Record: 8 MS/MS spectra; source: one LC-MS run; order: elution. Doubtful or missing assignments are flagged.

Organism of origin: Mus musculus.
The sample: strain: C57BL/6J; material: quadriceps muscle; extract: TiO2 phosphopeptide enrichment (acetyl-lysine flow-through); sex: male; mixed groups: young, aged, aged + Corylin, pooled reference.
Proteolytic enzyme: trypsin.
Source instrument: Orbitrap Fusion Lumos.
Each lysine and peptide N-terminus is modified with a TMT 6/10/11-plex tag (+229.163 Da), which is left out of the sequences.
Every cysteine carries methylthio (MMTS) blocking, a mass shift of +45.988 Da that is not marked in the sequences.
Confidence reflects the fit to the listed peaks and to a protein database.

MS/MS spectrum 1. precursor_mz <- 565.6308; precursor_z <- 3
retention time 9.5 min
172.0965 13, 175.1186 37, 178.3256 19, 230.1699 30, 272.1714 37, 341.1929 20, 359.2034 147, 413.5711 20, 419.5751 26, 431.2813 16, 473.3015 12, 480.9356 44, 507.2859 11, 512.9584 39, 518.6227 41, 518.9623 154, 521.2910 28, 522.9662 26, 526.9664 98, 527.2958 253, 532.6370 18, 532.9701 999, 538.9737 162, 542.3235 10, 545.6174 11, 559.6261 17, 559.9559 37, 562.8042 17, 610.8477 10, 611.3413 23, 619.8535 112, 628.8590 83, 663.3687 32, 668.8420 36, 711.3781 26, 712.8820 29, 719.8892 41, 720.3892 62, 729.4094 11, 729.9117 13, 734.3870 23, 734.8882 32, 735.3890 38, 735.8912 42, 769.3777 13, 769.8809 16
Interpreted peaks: y1 +R (175.1186); y2 +P (272.1714); y3 +S (359.2034); b2 +SR (473.3015); b7++ (668.8420); y3-H2O (341.1929); y8-H3PO4++ (562.8042); b3-H3PO4 (542.3235); b7-H3PO4++ (619.8535); b8-H3PO4++ (663.3687); p-H3PO4+++ (532.9701); p-H2O+++ (559.6261); p-NH3+++ (559.9559); whole tag (230.1699)
Rank 1: SRS[+79.9663]SHKDSPR 0.70 or SRSS[+79.9663]HKDSPR 0.25

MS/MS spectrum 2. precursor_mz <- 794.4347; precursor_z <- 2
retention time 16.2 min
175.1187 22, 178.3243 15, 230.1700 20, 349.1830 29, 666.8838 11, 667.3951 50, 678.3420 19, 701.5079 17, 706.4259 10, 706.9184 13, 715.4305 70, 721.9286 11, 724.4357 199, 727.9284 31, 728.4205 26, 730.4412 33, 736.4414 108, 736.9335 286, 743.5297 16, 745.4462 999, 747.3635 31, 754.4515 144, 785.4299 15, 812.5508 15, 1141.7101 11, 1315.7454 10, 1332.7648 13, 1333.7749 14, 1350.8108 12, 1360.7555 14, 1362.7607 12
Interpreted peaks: y1 +R (175.1187); y3 +SS (349.1830); y6 +ISE (678.3420); b2 +KR (743.5297); y7-H3PO4 (747.3635); b3-H3PO4 (812.5508); b6-H3PO4 (1141.7101); p-H3PO4++ (745.4462); p-H2O++ (785.4299); whole tag (230.1700)
Rank 1: KRS[+79.9663]ISESSR 0.98

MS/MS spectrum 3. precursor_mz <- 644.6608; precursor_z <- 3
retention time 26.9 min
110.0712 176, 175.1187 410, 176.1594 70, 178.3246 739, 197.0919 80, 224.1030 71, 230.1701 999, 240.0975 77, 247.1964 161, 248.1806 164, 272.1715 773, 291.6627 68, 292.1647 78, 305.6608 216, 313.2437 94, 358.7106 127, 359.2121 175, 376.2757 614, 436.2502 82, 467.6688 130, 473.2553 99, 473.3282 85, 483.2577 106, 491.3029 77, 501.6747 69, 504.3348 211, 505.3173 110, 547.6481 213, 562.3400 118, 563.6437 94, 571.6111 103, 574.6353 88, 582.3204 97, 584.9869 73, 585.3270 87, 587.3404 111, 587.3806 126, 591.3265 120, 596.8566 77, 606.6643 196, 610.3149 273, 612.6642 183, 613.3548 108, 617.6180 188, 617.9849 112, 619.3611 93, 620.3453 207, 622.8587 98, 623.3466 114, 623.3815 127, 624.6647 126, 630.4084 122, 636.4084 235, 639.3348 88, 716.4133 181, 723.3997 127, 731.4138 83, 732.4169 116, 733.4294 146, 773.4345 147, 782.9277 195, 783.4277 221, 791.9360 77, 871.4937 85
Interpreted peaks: y1 +K (376.2757); y2 +Q (504.3348); y3 +D (619.3611); y4 +P (716.4133); y4++ (358.7106); y5 +G (773.4345); b1 +E (359.2121); b2 +N (473.2553); b3 +H (610.3149); b3++ (305.6608); b4 +L (723.3997); a3 (582.3204); imm H (110.0712); whole tag (230.1701)
Rank 1: ENHLTAS[+79.9663]PGPDQK 0.75 or ENHLT[+79.9663]ASPGPDQK 0.25

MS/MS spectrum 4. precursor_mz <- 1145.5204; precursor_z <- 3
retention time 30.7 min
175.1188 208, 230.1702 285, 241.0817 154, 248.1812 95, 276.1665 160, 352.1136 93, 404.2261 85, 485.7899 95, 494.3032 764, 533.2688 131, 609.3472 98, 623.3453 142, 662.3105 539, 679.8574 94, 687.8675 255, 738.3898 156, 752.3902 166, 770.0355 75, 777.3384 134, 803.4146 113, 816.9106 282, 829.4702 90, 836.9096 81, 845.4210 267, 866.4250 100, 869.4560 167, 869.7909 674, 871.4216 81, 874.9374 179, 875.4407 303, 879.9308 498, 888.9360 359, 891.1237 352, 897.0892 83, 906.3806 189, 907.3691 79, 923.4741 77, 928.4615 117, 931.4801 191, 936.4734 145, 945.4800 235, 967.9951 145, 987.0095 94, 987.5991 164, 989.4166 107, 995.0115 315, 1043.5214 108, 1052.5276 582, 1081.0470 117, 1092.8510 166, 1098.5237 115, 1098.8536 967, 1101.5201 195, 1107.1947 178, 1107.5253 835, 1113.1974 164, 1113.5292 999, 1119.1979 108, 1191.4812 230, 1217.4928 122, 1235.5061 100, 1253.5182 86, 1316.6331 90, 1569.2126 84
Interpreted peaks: y1 +R (175.1188); y2 +T (276.1665); y3 +Q (404.2261); y4 +E (533.2688); y5 +E (662.3105); y6 +D (777.3384); y7 +E (906.3806); b4 (987.5991); b4++ (494.3032); b6++ +EE (623.3453); b7++ +E (687.8675); b8++ +E (752.3902); b9++ +E (816.9106); b10++ +G (845.4210); b11++ +S (888.9360); b12++ +I (945.4800); b13++ +V (995.0115); y8-H3PO4 (989.4166); b4-NH3++ (485.7899); b10-NH3++ (836.9096); b11-H2O++ (879.9308); b12-H2O++ (936.4734); b14-NH3++ (1043.5214); whole tag (230.1702)
Rank 1: KREDEEEEEGSIVNGSTT[+79.9663]EDEEQTR 0.80 or KREDEEEEEGSIVNGS[+79.9663]TTEDEEQTR 0.10 or KREDEEEEEGSIVNGST[+79.9663]TEDEEQTR 0.05

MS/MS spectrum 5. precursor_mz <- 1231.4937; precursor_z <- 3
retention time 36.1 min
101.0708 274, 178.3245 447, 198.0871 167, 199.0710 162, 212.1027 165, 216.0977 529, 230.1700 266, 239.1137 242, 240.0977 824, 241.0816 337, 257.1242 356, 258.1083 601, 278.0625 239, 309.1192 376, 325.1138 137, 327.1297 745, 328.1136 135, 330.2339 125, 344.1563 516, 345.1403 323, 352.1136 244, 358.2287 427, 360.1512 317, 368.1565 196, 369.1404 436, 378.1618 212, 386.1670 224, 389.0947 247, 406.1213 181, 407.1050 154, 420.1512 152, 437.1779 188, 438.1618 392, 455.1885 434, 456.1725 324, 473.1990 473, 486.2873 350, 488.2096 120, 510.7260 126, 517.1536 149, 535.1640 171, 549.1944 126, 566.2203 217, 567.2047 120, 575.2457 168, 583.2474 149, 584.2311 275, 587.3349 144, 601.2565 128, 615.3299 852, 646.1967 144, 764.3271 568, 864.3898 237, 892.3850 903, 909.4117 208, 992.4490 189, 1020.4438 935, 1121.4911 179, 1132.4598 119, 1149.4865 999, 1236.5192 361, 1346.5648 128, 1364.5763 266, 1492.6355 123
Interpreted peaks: y4 (378.1618); b1 +Q (358.2287); b2 +Q (486.2873); b3 +E (615.3299); b4 +C (764.3271); b5 +Q (892.3850); b6 +Q (1020.4438); b7 +E (1149.4865); b8 +S (1236.5192); b9 +Q (1364.5763); b10 +Q (1492.6355); y4-H2O (360.1512); y5-H2O (488.2096); y6-H2O (575.2457); b7-NH3 (1132.4598); b9-H2O (1346.5648); a1 (330.2339); a3 (587.3349); a5 (864.3898); a6 (992.4490); a7 (1121.4911); int QES-H2O (327.1297); int SQQ (344.1563); int QES (345.1403); int QQE-H2O (368.1565); int QQE (386.1670); int QEC-H2O (389.0947); int CQQ (406.1213); int QEC (407.1050); int QQES (473.1990); int QECQ (535.1640); imm Q (101.0708); whole tag (230.1700)
Rank 1: QQECQQESQQECQQESQQESQQESQQGSS 0.90

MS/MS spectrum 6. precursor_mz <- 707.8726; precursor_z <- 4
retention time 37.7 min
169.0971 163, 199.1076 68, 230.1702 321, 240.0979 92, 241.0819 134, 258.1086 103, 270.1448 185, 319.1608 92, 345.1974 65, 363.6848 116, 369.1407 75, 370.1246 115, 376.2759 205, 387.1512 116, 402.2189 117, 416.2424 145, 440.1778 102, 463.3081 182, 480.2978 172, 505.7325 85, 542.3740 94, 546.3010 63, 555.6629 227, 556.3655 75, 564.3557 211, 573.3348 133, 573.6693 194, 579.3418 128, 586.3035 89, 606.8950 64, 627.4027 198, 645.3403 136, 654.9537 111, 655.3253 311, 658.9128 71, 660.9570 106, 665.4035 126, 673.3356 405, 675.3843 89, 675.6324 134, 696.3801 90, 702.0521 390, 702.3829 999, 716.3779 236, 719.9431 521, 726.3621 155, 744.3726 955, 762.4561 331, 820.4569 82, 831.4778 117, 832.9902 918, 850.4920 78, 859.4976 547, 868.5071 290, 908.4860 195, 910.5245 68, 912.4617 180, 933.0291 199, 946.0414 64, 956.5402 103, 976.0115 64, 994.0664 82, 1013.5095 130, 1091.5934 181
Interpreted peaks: y1 +K (376.2759); y2 +S (463.3081); y3 +T (564.3557); y4 +T (665.4035); y5 +P (762.4561); y12++ (908.4860); b1 +D (345.1974); b2 +G (402.2189); b4 +PS (586.3035); b5 +S (673.3356); b6 +A (744.3726); b8 +PA (912.4617); b9 +T (1013.5095); b13++ (820.4569); y6-H3PO4 (831.4778); y6-H3PO4++ (416.2424); y8-H3PO4 (1091.5934); y8-H3PO4++ (546.3010); y12-H3PO4++ (859.4976); y15-H3PO4++ (994.0664); b5-H2O (655.3253); b6-H2O (726.3621); a5 (645.3403); a6 (716.3779); int PAT (270.1448); int PTK (556.3655); int PTKA (627.4027); whole tag (230.1702)
Rank 1: DGPSSAPATPTKAPYS[+79.9663]PTTSK 0.99

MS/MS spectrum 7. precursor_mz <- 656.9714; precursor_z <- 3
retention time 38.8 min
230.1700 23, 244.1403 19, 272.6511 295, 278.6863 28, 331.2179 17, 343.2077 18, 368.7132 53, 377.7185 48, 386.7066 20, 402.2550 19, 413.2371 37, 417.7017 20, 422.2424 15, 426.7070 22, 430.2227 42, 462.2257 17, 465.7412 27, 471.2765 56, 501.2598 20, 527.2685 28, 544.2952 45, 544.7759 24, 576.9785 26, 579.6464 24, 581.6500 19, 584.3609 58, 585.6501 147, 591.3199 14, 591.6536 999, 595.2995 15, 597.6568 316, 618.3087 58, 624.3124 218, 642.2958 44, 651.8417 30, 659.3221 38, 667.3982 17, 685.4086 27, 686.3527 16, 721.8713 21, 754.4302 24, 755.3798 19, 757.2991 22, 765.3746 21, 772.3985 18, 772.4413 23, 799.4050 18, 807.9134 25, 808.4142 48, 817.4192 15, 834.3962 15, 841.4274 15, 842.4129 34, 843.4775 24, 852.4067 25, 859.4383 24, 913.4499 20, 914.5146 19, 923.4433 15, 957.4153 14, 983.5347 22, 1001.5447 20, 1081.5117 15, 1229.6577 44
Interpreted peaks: y6 (757.2991); y8 +SI (957.4153); b1 +T (331.2179); b2 +A (402.2550); y2-H3PO4 (244.1403); y5-H3PO4 (544.2952); y5-H3PO4++ (272.6511); y6-H3PO4 (659.3221); y7-H3PO4 (772.3985); y7-H3PO4++ (386.7066); y8-H3PO4 (859.4383); y8-H3PO4++ (430.2227); y9-H3PO4++ (465.7412); y10-H3PO4++ (501.2598); y11-H3PO4++ (544.7759); y12-H3PO4++ (595.2995); y13-H3PO4++ (651.8417); b3-H3PO4 (471.2765); b4-H3PO4 (584.3609); b5-H3PO4 (685.4086); b5-H2O (765.3746); b6-H3PO4 (772.4413); b6-H2O (852.4067); b7-H3PO4 (843.4775); b7-H2O (923.4433); b8-H3PO4 (914.5146); b9-H3PO4 (1001.5447); b9-H2O (1081.5117); b11-H3PO4 (1229.6577); p-H3PO4+++ (624.3124); whole tag (230.1700)
Rank 1: TAS[+79.9663]LTSAASIDGSRS[+79.9663]R 0.65 or TAS[+79.9663]LTSAASIDGS[+79.9663]RSR 0.35

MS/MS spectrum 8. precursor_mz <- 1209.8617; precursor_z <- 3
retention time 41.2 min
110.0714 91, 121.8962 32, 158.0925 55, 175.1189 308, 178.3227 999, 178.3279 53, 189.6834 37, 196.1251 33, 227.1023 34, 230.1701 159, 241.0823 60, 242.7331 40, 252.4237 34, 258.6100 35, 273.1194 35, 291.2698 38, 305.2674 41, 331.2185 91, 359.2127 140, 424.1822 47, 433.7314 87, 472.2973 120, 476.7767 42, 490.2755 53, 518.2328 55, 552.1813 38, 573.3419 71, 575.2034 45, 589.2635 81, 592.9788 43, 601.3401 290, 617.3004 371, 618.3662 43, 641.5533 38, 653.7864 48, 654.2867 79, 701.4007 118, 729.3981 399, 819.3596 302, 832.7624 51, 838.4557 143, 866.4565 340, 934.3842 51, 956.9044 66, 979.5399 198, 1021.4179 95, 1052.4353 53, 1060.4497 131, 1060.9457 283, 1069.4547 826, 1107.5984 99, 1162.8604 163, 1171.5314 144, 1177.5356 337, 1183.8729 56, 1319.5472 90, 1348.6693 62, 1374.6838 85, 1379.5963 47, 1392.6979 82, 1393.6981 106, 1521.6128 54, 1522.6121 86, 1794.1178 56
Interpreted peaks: y1 +R (175.1189); y4 +NND (518.2328); y5 +V (617.3004); y7 +SD (819.3596); y8 +D (934.3842); y9 +S (1021.4179); y10++ +R (589.2635); y11++ +E (653.7864); y18++ (1069.4547); b1 +E (359.2127); b2 +L (472.2973); b3 +E (601.3401); b4 +Q (729.3981); b5 +H (866.4565); b5++ (433.7314); b6 +I (979.5399); b6++ (490.2755); b7 +Q (1107.5984); y1-NH3 (158.0925); y2-NH3 (273.1194); y18-H2O++ (1060.4497); y18-NH3++ (1060.9457); b10-H3PO4 (1392.6979); a1 (331.2185); a3 (573.3419); a4 (701.4007); int PE (227.1023); imm H (110.0714); whole tag (230.1701); b10-H3PO4 13C (1393.6981)
Rank 1: ELEQHIQTS[+79.9663]DPENFQSEERSDSDVNNDR 0.60 or ELEQHIQT[+79.9663]SDPENFQSEERSDSDVNNDR 0.35